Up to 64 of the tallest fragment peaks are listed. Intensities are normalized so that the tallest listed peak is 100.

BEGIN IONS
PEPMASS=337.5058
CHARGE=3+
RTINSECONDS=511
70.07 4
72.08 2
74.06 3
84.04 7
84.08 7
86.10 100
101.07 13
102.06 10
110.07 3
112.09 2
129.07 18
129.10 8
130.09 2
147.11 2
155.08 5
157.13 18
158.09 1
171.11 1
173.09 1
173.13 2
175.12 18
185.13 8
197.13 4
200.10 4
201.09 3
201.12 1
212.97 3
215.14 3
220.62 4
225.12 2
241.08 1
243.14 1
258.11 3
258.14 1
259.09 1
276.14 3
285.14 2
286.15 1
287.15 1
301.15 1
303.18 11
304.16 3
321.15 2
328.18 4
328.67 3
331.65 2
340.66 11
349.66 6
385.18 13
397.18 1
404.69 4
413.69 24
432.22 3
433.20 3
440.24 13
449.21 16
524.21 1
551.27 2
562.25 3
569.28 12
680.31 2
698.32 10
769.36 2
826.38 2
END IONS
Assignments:
- y1 +R, 175.12
- y2 +Q, 303.18
- y3 +H, 440.24
- y3(2+), 220.62
- y4 +E, 569.28
- y4(2+), 285.14
- y5 +E, 698.32
- y5(2+), 349.66
- y6 +A, 769.36
- y6(2+), 385.18
- y7 +G, 826.38
- y7(2+), 413.69
- y8(2+) +A, 449.21
- b2 +LA, 185.13
- y1-NH3, 158.09
- y2-NH3, 286.15
- y4-H2O, 551.27
- y4-H2O(2+), 276.14
- y5-H2O, 680.31
- y5-H2O(2+), 340.66
- y7-H2O(2+), 404.69
- a2, 157.13
- int(AG), 129.07
- int(AE-CO), 173.09
- int(AGA), 200.10
- int(AE), 201.09
- int(EE-H2O), 241.08
- int(GAE), 258.11
- int(EE), 259.09
- int(EEHQ), 524.21
- imm. E-H2O, 84.04
- imm. L/I, 86.10
- imm. Q, 101.07
- imm. E, 102.06
- imm. H, 110.07
- imm. R-NH3, 112.09
Suggested sequence: LAGAEEHQR
Probability correct: 99%
Modified residues: none; Formula: C41H67N15O15; Error: +1.4 ppm; Explained intensity: 82%; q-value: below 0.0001; Protein's organism: Bos taurus; Stretches of unproven order: none

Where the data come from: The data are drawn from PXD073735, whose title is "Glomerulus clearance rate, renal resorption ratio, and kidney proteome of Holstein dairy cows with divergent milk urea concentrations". The sample was sourced from Bos taurus. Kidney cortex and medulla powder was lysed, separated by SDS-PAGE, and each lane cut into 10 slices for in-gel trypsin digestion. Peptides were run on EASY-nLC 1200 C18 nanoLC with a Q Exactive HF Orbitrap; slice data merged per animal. Conditions of this sample: strain: German Holstein; material: kidney cortex and medulla; medium: total mixed ration, 15% crude protein. Peptides were generated by digestion with trypsin. Tandem mass spectra were obtained on Q Exactive HF.